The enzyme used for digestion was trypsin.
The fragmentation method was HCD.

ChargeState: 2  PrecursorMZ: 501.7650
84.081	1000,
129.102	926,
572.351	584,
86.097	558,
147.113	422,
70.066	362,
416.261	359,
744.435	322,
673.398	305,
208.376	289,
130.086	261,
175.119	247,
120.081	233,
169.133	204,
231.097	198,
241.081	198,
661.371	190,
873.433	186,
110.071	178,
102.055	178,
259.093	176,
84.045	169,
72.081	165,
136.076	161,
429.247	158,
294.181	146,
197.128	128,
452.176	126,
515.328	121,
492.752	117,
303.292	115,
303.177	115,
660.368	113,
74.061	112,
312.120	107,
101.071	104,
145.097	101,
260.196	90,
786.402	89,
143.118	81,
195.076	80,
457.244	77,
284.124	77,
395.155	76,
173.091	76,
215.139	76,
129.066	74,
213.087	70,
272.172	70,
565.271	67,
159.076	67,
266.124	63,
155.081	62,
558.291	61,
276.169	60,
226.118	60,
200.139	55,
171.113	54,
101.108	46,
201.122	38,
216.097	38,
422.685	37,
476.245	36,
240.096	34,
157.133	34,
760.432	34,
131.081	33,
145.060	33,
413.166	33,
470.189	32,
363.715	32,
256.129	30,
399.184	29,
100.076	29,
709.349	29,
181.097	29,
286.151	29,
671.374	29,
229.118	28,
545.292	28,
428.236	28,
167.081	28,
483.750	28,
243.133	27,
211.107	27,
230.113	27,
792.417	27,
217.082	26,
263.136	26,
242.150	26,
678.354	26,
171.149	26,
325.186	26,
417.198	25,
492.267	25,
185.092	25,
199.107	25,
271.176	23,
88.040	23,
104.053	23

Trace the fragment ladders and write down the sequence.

The precursor sits at m/z 501.7650 with charge 2+, so the neutral mass is 1001.515 Da.

y fragments, read from the C-terminus, starting with one water and one proton (19.018):
y1 175.119: +156.101 = R
y2 303.177: +128.058 = Q
y3 416.261: +113.084 = L/I
y4 515.328: +99.067 = V
y5 572.351: +57.023 = G
y6 673.398: +101.047 = T
y7 744.435: +71.037 = A
Delta (MH+ - last y): 258.09 = a mass that would fit E + E

From these steps alone: [gap 258.09]ATGVLQR. Each L may be isoleucine.

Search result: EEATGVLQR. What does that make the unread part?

- EE: calculated 258.085, observed 258.09
Peptide mass: 1001.514 Da (calculated).

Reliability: 99%
Annotated peaks:
imm(V): 72.081
imm(T): 74.061
imm(E-H2O): 84.045
imm(L/I): 86.097
imm(Q): 101.071
a1: 102.055
y1: 175.119
int. ATG: 230.113
a2: 231.097
b2-H2O: 241.081
b2: 259.093
y2-NH3: 286.151
y2: 303.177
b3-H2O: 312.120
y7-H2O²⁺: 363.715
b4-H2O: 413.166
y3: 416.261
y8-H2O²⁺: 428.236
b5-H2O: 470.189
y4: 515.328
y5: 572.351
y6: 673.398
y7: 744.435
Further peaks fit a co-eluting peptide: KSDITYFK, charge 2, m/z 501.27; its peaks: y1 147.113, y2 294.181, y3 457.244, b5 545.292, y4 558.291, y5 671.374, y6 786.402, y7 873.433